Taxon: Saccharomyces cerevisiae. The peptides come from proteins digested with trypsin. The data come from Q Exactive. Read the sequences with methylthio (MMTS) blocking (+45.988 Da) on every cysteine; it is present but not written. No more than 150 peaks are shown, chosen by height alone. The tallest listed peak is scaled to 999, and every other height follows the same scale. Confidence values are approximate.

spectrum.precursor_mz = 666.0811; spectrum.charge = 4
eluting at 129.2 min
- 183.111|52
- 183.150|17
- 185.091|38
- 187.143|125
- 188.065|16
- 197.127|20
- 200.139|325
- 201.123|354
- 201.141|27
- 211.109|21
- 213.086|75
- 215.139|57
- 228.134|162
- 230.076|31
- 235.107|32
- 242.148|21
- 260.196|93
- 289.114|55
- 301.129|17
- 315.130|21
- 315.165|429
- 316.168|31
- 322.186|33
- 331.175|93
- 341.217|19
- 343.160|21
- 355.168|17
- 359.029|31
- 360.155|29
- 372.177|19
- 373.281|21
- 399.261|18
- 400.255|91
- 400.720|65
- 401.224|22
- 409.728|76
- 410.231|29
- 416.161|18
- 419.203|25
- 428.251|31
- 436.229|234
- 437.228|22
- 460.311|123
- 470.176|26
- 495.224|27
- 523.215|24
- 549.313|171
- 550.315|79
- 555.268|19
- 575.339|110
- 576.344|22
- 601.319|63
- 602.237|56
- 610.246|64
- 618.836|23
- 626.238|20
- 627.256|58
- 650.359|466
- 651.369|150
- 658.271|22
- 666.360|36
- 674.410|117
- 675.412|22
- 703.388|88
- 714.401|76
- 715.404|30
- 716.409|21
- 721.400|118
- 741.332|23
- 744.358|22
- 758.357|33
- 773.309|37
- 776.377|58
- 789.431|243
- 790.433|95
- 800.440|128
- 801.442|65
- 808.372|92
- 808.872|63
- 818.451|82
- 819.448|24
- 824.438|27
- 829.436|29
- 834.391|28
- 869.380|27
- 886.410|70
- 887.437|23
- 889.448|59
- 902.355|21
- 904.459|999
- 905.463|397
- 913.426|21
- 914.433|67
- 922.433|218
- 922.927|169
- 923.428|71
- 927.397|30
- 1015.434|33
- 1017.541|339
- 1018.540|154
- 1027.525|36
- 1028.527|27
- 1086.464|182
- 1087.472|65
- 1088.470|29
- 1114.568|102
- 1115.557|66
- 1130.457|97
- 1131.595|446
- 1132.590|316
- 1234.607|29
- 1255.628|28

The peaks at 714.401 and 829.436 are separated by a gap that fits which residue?
Observed difference: 115.035. Matching residue: asparagine (N) with deamidation. Residue mass: 115.027.

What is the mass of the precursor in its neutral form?
From (m/z − 1.00728) × 4 we get 2660.295 Da.

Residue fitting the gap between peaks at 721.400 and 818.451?
The peaks are 97.051 apart, matching proline (P) with residue mass 97.053.

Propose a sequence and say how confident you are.
KTLEEIN[+0.9840]ELYHDEIDPATLNFR
Confidence: 95%

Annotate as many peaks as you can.
322.186 [y2], 436.229 [y3], 549.313 [y4], 650.359 [y5], 721.400 [y6], 818.451 [y7], 409.728 [y7 2+], 601.319 [b5], 714.401 [b6], 829.436 [b7], 1234.607 [b10], 808.372 [b13 2+], 922.433 [b15 2+], 419.203 [y3-NH3], 703.388 [y6-H2O], 800.440 [y7-H2O], 400.720 [y7-H2O 2+], 913.426 [b15-H2O 2+], 372.177 [LEE internal], 401.224 [y7-H2O 2+ isotope], 410.231 [y7 2+ isotope], 550.315 [y4 isotope], 651.369 [y5 isotope], 715.404 [b6 isotope], 716.409 [b6 2nd isotope], 801.442 [y7-H2O isotope], 808.872 [b13 2+ isotope], 819.448 [y7 isotope], 922.927 [b15 2+ isotope], 923.428 [b15 2+ 2nd isotope]

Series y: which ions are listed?
y2, y3, y4, y5, y6 and y7.